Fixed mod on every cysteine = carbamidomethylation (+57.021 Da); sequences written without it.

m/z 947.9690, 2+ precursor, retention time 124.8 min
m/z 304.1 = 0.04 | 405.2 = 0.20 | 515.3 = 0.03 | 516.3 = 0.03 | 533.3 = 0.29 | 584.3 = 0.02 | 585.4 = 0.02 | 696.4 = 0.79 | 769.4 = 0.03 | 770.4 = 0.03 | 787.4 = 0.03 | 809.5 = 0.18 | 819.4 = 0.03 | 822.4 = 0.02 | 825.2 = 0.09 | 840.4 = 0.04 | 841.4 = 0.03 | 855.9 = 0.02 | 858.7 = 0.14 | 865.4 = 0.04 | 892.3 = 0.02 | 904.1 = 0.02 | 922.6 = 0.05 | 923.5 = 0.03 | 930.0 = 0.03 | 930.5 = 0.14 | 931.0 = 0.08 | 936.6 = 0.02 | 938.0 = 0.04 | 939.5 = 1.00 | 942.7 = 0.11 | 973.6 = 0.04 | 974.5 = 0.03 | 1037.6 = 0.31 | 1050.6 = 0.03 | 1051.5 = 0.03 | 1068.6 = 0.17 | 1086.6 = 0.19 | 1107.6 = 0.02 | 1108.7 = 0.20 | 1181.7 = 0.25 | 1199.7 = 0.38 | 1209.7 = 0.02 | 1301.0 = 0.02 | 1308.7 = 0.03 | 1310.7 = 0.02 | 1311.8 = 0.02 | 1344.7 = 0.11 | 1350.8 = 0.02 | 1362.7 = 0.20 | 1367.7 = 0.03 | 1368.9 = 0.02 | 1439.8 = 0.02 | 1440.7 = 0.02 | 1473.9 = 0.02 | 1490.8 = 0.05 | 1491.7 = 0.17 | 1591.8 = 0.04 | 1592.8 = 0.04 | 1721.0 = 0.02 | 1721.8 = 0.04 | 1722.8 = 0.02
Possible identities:
#1 NAASIAGTTADLLYQTER, 98%
Elemental formula: C80H131N23O30
Theoretical neutral mass: 1893.9432 Da
Error: -10.4 ppm
Matched intensity: 65%
Species: Desulfococcus multivorans
Precursor neutral mass: 1893.923 Da
Stretches of unproven order: N1-A6
Interpreted peaks: 304.1 y2 | 405.2 y3 | 515.3 y4-H2O | 516.3 y4-NH3 | 533.3 y4 | 585.4 b7 | 696.4 y5 | 769.4 b9-H2O | 787.4 b9 | 809.5 y6 | 840.4 b10-H2O | 858.7 b10 | 922.6 y7 | 923.5 y7+i | 973.6 b11 | 1037.6 y8 | 1068.6 b12-H2O | 1086.6 b12 | 1108.7 y9 | 1181.7 b13-H2O | 1199.7 b13 | 1209.7 y10 | 1310.7 y11 | 1344.7 b14-H2O | 1350.8 y12-NH3 | 1362.7 b14 | 1367.7 y12 | 1368.9 y12+i | 1473.9 b15-NH3 | 1490.8 b15 | 1591.8 b16 | 1592.8 b16+i | 1721.0 b17

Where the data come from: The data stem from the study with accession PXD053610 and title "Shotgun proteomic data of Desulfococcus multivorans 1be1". Sample organism: Desulfococcus multivorans DSM 2059. Experimental condition: strain: 1be1 (DSM 2059); material: cells; extract: whole-cell lysate, tryptic digest (soluble proteins, shotgun). Proteins were cut into peptides with trypsin. Note that the instrument was Bruker Daltonics amaZon series. Expect fragment mass errors of up to 0.5 m/z.